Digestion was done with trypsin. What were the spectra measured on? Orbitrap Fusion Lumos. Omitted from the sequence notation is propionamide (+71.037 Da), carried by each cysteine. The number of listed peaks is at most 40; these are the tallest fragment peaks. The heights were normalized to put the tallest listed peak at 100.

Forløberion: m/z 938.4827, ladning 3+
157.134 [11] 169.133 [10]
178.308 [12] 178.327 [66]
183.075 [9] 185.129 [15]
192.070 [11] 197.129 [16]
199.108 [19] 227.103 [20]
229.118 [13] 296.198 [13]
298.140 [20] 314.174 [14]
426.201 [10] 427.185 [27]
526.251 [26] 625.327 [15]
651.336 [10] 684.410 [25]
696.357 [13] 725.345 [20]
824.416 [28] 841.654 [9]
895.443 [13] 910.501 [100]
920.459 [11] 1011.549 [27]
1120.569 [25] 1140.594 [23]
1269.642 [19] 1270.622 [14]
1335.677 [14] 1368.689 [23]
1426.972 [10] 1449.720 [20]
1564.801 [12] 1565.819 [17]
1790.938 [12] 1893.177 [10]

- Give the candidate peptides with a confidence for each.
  {"AQPEAEVVAQPEPVVEETPEPVAIER": "99%"}

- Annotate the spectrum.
  int(AI-CO) (157.13); int(PV-CO) (169.13); b_2-NH3 (183.08); int(AI) (185.13); int(PV) (197.13); int(TP) (199.11); int(PE) (227.10); int(EV) (229.12); int(PVV) (296.20); int(PEA) (298.14); int(AIE) (314.17); b_4 (426.20); int(PEAE) (427.19); int(PEAEV) (526.25); int(PEPVVE) (651.34); y_6 (684.41); b_7 (725.35); b_8 (824.42); b_9 (895.44); y_8 (910.50); y_9 (1011.55); b_11 (1120.57); y_10 (1140.59); y_11 (1269.64); y_12 (1368.69); y_14 (1564.80); y_16 (1790.94)

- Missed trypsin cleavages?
  Zero missed sites.